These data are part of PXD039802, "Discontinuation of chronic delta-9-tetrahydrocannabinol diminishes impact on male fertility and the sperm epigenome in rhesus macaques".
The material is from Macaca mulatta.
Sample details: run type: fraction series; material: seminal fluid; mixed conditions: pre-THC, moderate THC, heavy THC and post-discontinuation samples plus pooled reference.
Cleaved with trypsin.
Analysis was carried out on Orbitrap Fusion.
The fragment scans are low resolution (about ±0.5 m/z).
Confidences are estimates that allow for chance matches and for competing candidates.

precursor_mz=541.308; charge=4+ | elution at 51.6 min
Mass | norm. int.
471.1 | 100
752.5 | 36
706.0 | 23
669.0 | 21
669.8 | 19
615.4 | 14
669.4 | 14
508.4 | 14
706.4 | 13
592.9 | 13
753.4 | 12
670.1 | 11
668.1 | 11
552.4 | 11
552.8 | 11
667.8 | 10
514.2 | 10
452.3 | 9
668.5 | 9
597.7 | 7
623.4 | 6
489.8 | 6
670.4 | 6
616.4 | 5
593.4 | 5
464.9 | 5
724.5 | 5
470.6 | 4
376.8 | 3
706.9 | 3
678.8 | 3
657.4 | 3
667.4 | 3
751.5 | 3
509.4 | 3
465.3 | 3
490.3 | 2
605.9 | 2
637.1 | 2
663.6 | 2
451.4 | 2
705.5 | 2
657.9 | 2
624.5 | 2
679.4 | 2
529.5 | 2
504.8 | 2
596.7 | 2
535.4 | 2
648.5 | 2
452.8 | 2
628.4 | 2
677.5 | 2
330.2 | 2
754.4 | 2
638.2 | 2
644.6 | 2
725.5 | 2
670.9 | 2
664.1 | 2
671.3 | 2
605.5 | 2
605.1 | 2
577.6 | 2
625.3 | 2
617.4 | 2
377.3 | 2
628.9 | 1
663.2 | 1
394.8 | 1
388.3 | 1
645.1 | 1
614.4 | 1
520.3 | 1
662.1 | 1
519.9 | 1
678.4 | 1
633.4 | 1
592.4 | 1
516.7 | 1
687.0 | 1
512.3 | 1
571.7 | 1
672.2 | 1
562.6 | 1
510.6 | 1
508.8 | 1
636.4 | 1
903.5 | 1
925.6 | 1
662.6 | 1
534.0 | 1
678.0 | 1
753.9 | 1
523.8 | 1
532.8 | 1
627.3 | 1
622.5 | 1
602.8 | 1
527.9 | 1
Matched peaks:
- 451.4: y(1) +K(+304.21)
- 508.4: y(2) +G
- 623.4: y(3) +D
- 592.9: y(5)++ +K(+304.21)E
- 657.4: y(6)++ +E
- 452.3: b(1) +(+304.21)-F
- 615.4: b(2) +Y
- 489.8: b(5)++ +HPE
- 514.2: b(7)+++ +K(+304.21)E
- 552.4: b(8)+++ +D
- 724.5: a(3)
- 471.1: y(7)+++ or b(6)+++
- 706.0: b(6)++ or y(7)++
- 752.5: y(4) or b(3)
- 616.4: b(2) M+1
- 624.5: y(3) M+1
Likeliest peptide: (+304.21)-FYHPEK(+304.21)EDGK(+304.21)
Estimated confidence: 99%
Modifications: a TMTpro tag on the N-terminus, a TMTpro tag on K6 and a TMTpro tag on K10; Elemental formula: C81[13C]21H155N17[15N]6O27; Matched intensity: 48%; Precursor neutral mass: 2161.203 Da